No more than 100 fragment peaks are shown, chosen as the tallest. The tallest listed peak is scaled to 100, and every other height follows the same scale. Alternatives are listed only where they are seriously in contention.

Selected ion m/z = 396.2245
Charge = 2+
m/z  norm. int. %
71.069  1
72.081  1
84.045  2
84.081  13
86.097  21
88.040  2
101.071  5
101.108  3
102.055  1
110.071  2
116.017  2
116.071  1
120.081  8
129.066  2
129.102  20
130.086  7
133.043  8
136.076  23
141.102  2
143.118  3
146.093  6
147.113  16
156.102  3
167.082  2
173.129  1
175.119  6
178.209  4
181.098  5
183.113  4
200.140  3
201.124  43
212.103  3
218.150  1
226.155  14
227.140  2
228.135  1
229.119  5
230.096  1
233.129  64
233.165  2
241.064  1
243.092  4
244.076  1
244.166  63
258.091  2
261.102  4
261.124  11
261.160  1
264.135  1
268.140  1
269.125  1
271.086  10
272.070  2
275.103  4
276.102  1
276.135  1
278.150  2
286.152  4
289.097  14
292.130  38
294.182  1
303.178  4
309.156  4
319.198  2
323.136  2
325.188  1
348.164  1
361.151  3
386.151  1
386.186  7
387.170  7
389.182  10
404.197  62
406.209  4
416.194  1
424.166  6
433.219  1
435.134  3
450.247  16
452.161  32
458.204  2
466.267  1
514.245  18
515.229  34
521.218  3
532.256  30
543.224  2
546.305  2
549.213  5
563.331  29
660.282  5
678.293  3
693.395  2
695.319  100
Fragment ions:
imm(K-NH3): 84.081
imm(L/I): 86.097
imm(K): 101.108
y1-H2O: 129.102
y1-NH3: 130.086
y1: 147.113
a2: 173.129
b2-H2O: 183.113
b2: 201.124
y2-H2O: 226.155
y2-NH3: 227.140
y2: 244.166
b3: 348.164
Peptide: SLM[+15.9949]ISPK
Confidence: 90%
Modified residues: oxidation on M3 | Explained intensity: 23% | Cleavages seen: 4 of 6

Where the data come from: This sample is of Borreliella burgdorferi origin. Sample conditions: run type: fraction series; strain: B31-5A4; extract: total proteome, high pH reversed-phase fractionation; fraction: fraction 1.